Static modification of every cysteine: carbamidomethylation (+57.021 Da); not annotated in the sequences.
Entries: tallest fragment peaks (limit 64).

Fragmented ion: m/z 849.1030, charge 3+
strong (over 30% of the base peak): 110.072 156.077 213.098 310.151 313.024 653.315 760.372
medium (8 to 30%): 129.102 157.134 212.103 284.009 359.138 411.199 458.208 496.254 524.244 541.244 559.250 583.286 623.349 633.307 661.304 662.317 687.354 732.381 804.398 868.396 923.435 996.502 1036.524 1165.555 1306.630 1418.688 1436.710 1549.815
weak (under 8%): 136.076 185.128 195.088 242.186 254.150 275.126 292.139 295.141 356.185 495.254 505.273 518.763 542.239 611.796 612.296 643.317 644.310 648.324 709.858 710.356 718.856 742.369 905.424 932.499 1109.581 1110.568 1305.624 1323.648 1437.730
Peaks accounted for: 156.077 -> y1 +H, 213.098 -> y2 +G, 310.151 -> y3 +P, 411.199 -> y4 +T, 868.396 -> y8, 996.502 -> y9 +K, 1109.581 -> y10 +L, 185.128 -> b2 +AL, 524.244 -> b5 +SDH, 661.304 -> b6 +H, 760.372 -> b7 +V, 923.435 -> b8 +Y, 1036.524 -> b9 +L, 518.763 -> b9++, 1165.555 -> b10 +E, 583.286 -> b10++, 611.796 -> b11++ +G, 662.317 -> b12++ +T, 1436.710 -> b13 +L, 718.856 -> b13++, 1549.815 -> b14 +L, 195.088 -> y2-H2O, 292.139 -> y3-H2O, 804.398 -> y8-CH4SO, 932.499 -> y9-CH4SO, 254.150 -> b3-H2O, 742.369 -> b7-H2O, 905.424 -> b8-H2O, 1305.624 -> b12-H2O, 653.315 -> b12-H2O++, 709.858 -> b13-H2O++, 157.134 -> a2, 496.254 -> a5, 633.307 -> a6, 732.381 -> a7, 212.103 -> PN internal, 242.186 -> LK internal, 275.126 -> HH internal, 359.138 -> PNM[Oxidation] internal, 458.208 -> PNM[Oxidation]V internal, 559.250 -> PNM[Oxidation]VT internal, 110.072 -> immonium H, 136.076 -> immonium Y, 710.356 -> b13-H2O++ M+1, 1306.630 -> b12-H2O M+1
Sequence: ALSDHHVYLEGTLLKPNM[Oxidation]VTPGH
Probability correct: 0.99
Modifications: oxidation on M18 | Intensity explained: 81% | Backbone bonds with an ion: 16 of 22 | Protein: Fructose-bisphosphate aldolase C (ALDOC, P09972) | Order taken from the database: A1-L2, S3-H5, P16-V19

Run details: Sample source (organism): Homo sapiens. The experiment used HCD for fragmentation.